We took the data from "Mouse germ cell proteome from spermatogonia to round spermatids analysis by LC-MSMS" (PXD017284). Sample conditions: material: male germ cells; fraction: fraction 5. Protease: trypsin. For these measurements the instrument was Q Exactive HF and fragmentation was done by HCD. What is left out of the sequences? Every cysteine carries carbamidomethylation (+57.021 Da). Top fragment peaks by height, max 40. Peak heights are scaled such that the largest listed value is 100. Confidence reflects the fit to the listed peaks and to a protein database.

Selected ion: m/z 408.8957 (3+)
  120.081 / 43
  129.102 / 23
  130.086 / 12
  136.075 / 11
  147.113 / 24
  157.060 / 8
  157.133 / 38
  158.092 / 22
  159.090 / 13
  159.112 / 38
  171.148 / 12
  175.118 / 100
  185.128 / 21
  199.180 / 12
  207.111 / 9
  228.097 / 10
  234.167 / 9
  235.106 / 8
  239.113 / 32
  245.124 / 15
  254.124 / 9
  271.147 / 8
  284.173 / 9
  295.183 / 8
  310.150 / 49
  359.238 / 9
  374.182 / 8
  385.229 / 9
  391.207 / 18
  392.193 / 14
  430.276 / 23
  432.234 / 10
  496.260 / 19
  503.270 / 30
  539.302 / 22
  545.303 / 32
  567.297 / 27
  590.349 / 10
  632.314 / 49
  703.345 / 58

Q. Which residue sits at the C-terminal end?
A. R, arginine.

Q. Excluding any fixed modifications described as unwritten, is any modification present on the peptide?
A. None.

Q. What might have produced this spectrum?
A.
1. NRPQALDAALR - 0.99

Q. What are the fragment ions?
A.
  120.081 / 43 [unassigned]
  129.102 / 23 [unassigned]
  130.086 / 12 [unassigned]
  136.075 / 11 [unassigned]
  147.113 / 24 [unassigned]
  157.060 / 8 [unassigned]
  157.133 / 38 [unassigned]
  158.092 / 22 [y1-NH3+]
  159.090 / 13 [unassigned]
  159.112 / 38 [unassigned]
  171.148 / 12 [unassigned]
  175.118 / 100 [y1+]
  185.128 / 21 [unassigned]
  199.180 / 12 [unassigned]
  207.111 / 9 [unassigned]
  228.097 / 10 [unassigned]
  234.167 / 9 [unassigned]
  235.106 / 8 [unassigned]
  239.113 / 32 [unassigned]
  245.124 / 15 [unassigned]
  254.124 / 9 [b2-NH3+]
  271.147 / 8 [b2+]
  284.173 / 9 [unassigned]
  295.183 / 8 [unassigned]
  310.150 / 49 [unassigned]
  359.238 / 9 [y3+]
  374.182 / 8 [unassigned]
  385.229 / 9 [unassigned]
  391.207 / 18 [unassigned]
  392.193 / 14 [unassigned]
  430.276 / 23 [y4+]
  432.234 / 10 [unassigned]
  496.260 / 19 [b4+]
  503.270 / 30 [unassigned]
  539.302 / 22 [a5+]
  545.303 / 32 [y5+]
  567.297 / 27 [b5+]
  590.349 / 10 [unassigned]
  632.314 / 49 [unassigned]
  703.345 / 58 [unassigned]

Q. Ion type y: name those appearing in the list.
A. y1, y3, y4 and y5.

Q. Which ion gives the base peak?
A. The peak at m/z 175.118 comes from y1+, that is, the last residue (R), charge 1+.

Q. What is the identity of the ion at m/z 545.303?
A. The ion y5+ accounts for m/z 545.303: the last 5 residues (DAALR), charge 1+.

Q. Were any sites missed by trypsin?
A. No, none.